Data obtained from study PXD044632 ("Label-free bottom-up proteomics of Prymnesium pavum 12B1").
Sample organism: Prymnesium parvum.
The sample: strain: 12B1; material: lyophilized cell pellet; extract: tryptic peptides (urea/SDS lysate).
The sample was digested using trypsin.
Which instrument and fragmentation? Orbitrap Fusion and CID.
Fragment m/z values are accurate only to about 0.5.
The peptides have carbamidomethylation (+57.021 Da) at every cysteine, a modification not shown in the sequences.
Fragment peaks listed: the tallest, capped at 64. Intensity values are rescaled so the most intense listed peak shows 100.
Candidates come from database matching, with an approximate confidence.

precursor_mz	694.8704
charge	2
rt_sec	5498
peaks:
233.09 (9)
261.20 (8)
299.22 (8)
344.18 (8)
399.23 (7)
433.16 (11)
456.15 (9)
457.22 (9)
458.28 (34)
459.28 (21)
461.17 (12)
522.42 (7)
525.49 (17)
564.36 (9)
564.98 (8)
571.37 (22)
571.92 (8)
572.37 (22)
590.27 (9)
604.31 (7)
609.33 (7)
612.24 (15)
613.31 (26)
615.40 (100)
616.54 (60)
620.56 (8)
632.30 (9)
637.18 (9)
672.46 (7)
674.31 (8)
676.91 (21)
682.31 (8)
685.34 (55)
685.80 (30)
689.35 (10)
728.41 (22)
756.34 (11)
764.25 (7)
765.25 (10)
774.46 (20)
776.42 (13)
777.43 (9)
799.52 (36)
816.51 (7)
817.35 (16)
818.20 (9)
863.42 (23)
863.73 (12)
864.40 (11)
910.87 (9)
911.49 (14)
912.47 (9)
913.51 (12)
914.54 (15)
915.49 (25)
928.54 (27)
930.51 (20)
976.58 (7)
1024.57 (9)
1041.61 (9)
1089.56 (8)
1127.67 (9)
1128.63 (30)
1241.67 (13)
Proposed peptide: YPSLEALPETIR (prob. 99%)
PTMs: none
Explained intensity: 36%
Cleavages seen: 6 of 11
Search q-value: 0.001
Species: Prymnesium parvum
Observed mass: 1387.726 Da
Order not shown by the fragments: Y1-P2, P8-R12
Assigned peaks: 233.09 is a2; 261.20 is b2; 461.17 is b4; 564.98 is y10++; 590.27 is b5; 604.31 is y11-H2O++; 615.40 is y5; 685.80 is parent-H2O++; 728.41 is y6; 756.34 is b7-H2O; 774.46 is b7; 799.52 is y7; 911.49 is y8-NH3; 912.47 is y8-NH3 13C; 928.54 is y8; 1024.57 is y9-NH3; 1041.61 is y9; 1128.63 is y10